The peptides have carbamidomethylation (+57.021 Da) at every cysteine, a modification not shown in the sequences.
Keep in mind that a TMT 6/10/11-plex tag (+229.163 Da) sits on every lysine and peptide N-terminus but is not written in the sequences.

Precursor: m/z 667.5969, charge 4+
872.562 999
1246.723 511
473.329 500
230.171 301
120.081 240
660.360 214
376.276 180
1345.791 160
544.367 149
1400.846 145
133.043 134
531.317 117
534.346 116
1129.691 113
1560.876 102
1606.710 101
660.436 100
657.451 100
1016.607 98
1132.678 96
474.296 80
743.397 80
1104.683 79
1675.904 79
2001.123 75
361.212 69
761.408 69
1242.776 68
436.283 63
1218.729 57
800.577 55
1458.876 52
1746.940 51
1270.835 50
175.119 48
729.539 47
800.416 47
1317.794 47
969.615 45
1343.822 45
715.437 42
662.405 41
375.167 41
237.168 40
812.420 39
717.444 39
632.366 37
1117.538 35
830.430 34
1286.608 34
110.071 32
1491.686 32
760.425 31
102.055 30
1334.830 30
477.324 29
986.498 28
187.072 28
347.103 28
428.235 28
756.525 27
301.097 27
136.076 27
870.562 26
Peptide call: MLGETCADCGTILLQDKQR (99%)
Elemental formula: C105[13C]8H193N29[15N]2O36S3
Error: -0.4 ppm
Share of listed intensity explained: 31%
Cleavages seen: 15 of 18
Protein match: Protein ZNRD2 (ZNRD2, O60232)
Position in protein: 48-66
Organism: Homo sapiens
Measured neutral mass: 2666.358 Da
Peak annotations:
m/z 102.055: immonium E
m/z 133.043: immonium C(cam)
m/z 175.119: y(1)
m/z 230.171: whole tag
m/z 347.103: internal CAD
m/z 361.212: b(1)
m/z 474.296: b(2)
m/z 531.317: b(3)
m/z 632.366: a(4)
m/z 660.360: b(4)
m/z 660.436: y(3)
m/z 743.397: b(5)-H2O
m/z 761.408: b(5)
m/z 1016.607: y(6)
m/z 1129.691: y(7)
m/z 1242.776: y(8)
m/z 1343.822: y(9)
m/z 1400.846: y(10)
m/z 1560.876: y(11)
m/z 1675.904: y(12)
m/z 1746.940: y(13)

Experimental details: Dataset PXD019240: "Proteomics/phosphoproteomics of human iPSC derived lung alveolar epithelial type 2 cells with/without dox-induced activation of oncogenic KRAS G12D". Material from Homo sapiens was analysed. Proteins were cut into peptides with trypsin. The spectra were recorded on Q Exactive HF-X. Note that fragments of known charge are reported as if singly charged.